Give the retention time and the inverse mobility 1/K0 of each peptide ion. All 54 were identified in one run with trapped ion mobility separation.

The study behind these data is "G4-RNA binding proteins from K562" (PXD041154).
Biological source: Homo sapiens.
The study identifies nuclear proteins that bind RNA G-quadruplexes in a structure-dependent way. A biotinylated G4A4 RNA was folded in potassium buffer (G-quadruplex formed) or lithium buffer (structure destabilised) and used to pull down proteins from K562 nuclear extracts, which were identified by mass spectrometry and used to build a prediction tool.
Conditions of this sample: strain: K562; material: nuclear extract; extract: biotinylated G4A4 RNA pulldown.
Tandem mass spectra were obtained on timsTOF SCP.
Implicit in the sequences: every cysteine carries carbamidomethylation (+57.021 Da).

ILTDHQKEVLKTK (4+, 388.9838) RT 10.0 min; 1/K0 = 0.722
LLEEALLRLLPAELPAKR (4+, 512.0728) RT 40.1 min; 1/K0 = 0.828
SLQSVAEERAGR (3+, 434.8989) RT 15.2 min; 1/K0 = 0.737
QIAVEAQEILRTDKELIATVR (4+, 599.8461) RT 35.3 min; 1/K0 = 0.847
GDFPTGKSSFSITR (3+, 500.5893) RT 21.2 min; 1/K0 = 0.758
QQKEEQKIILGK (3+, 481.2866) RT 11.4 min; 1/K0 = 0.769
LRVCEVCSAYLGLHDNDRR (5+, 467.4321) RT 21.4 min; 1/K0 = 0.753
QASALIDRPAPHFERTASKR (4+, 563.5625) RT 13.7 min; 1/K0 = 0.882
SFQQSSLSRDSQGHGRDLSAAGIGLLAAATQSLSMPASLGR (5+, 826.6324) RT 40.9 min; 1/K0 = 1.065
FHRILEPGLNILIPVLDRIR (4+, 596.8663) RT 40.4 min; 1/K0 = 0.904
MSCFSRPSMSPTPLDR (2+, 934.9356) RT 21.6 min; 1/K0 = 1.088
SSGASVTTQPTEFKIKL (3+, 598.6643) RT 26.8 min; 1/K0 = 0.840
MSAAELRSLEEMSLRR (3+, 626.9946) RT 27.2 min; 1/K0 = 0.880
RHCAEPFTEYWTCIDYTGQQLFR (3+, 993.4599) RT 39.1 min; 1/K0 = 1.020
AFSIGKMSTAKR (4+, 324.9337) RT 15.1 min; 1/K0 = 0.695
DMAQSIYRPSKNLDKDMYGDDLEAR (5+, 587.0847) RT 23.8 min; 1/K0 = 0.890
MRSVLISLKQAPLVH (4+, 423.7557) RT 25.2 min; 1/K0 = 0.764
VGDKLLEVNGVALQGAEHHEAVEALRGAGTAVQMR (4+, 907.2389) RT 29.2 min; 1/K0 = 1.130
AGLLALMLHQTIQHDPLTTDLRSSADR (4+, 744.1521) RT 38.5 min; 1/K0 = 0.962
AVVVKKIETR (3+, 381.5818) RT 8.8 min; 1/K0 = 0.711
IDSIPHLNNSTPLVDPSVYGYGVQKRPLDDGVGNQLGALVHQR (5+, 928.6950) RT 32.5 min; 1/K0 = 1.114
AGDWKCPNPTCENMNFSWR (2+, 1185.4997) RT 28.4 min; 1/K0 = 1.215
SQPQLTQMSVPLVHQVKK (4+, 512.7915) RT 22.3 min; 1/K0 = 0.755
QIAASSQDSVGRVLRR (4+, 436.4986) RT 16.0 min; 1/K0 = 0.751
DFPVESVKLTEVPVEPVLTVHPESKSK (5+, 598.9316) RT 30.9 min; 1/K0 = 0.881
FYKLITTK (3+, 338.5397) RT 18.5 min; 1/K0 = 0.693
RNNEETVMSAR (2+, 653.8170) RT 10.7 min; 1/K0 = 0.926
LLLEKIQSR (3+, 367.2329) RT 18.8 min; 1/K0 = 0.699
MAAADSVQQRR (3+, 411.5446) RT 8.4 min; 1/K0 = 0.718
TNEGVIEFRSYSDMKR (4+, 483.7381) RT 21.0 min; 1/K0 = 0.770
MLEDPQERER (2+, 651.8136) RT 11.4 min; 1/K0 = 0.916
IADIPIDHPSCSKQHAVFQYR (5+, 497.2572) RT 19.9 min; 1/K0 = 0.849
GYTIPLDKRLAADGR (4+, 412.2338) RT 20.2 min; 1/K0 = 0.781
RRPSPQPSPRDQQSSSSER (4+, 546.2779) RT 5.5 min; 1/K0 = 0.801
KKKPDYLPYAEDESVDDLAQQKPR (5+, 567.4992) RT 20.2 min; 1/K0 = 0.866
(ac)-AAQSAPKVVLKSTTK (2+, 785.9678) RT 15.6 min; 1/K0 = 1.071
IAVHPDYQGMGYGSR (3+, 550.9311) RT 18.9 min; 1/K0 = 0.769
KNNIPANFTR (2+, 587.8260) RT 14.5 min; 1/K0 = 0.871
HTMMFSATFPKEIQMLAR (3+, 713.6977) RT 33.9 min; 1/K0 = 0.990
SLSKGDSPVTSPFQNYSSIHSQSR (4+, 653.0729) RT 21.0 min; 1/K0 = 0.903
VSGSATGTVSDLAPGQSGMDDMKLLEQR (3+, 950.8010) RT 30.4 min; 1/K0 = 1.077
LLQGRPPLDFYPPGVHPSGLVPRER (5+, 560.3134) RT 28.2 min; 1/K0 = 0.867
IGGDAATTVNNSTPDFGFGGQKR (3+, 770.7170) RT 23.5 min; 1/K0 = 1.005
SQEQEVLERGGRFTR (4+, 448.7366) RT 17.0 min; 1/K0 = 0.743
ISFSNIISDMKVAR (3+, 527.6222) RT 35.4 min; 1/K0 = 0.833
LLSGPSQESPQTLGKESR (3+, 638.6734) RT 16.4 min; 1/K0 = 0.853
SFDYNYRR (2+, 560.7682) RT 15.6 min; 1/K0 = 0.869
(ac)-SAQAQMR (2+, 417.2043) RT 11.5 min; 1/K0 = 0.747
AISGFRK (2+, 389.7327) RT 22.9 min; 1/K0 = 0.758
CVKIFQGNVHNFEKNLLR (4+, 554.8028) RT 25.7 min; 1/K0 = 0.834
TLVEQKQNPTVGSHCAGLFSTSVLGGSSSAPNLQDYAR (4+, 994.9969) RT 30.0 min; 1/K0 = 1.179
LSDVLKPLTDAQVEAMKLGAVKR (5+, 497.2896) RT 30.6 min; 1/K0 = 0.836
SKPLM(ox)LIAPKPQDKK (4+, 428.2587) RT 12.9 min; 1/K0 = 0.719
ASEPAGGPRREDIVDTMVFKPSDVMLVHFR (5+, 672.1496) RT 33.3 min; 1/K0 = 0.933